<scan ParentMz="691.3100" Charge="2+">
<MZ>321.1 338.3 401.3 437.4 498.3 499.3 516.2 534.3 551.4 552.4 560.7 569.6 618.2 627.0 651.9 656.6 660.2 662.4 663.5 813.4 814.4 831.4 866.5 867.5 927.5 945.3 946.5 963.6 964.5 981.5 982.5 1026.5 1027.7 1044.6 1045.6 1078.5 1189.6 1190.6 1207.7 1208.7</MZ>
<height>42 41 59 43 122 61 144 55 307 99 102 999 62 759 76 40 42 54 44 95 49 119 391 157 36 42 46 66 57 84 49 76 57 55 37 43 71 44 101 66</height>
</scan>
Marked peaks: y2 +YR at 338.3, y3 +V at 437.4, y4 +N at 551.4, y6 +WE at 866.5, y7 +D at 981.5, y8^2 +R at 569.6, y9^2 +D at 627.0, b3 +EDR at 401.3, b4 +D at 516.2, b6 +WE at 831.4, b7 +N at 945.3, b8 +V at 1044.6, b9 +Y at 1207.7, y2-NH3 at 321.1, y4-NH3 at 534.3, y5-H2O at 662.4, y7-H2O at 963.6, b4-H2O at 498.3, b6-H2O at 813.4, b7-H2O at 927.5, b8-H2O at 1026.5, b9-H2O at 1189.6, y4+i at 552.4, y6+i at 867.5, y7+i at 982.5, b8-H2O+i at 1027.7, b8+i at 1045.6, b9+i at 1208.7
Top candidate: EDRDWENVYR
P(correct): 99%
Lower-ranked matches: none
Modifications: none | Chemical formula: C59H84N18O21 | Cleavages seen: 8 of 9 | From protein: Nitrate reductase alpha chain (narG, P42175) | Position in protein: 32-41 | Taxon: Bacillus subtilis | Observed mass: 1380.605 Da

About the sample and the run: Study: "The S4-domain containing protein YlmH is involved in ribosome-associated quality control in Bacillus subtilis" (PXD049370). Derived from Bacillus subtilis subsp. subtilis str. 168. The study looks for new ribosome rescue factors in Bacillus subtilis and identifies YlmH as a ribosome-associated quality control factor. Proteomics of anti-FLAG pull-downs (YlmH-FLAG, other tagged proteins and an untagged control) confirmed that YlmH co-purifies with 50S ribosomal subunit proteins. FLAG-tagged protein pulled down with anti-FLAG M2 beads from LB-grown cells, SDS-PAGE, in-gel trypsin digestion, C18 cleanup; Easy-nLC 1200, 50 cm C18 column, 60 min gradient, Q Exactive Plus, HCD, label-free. The sample: strain: 168; material: cells; medium: LB; extract: anti-FLAG affinity pull-down, in-gel tryptic digest. Proteins were digested with trypsin. Tandem mass spectra were obtained on Q Exactive Plus. The fragment scans are low resolution (about ±0.5 m/z).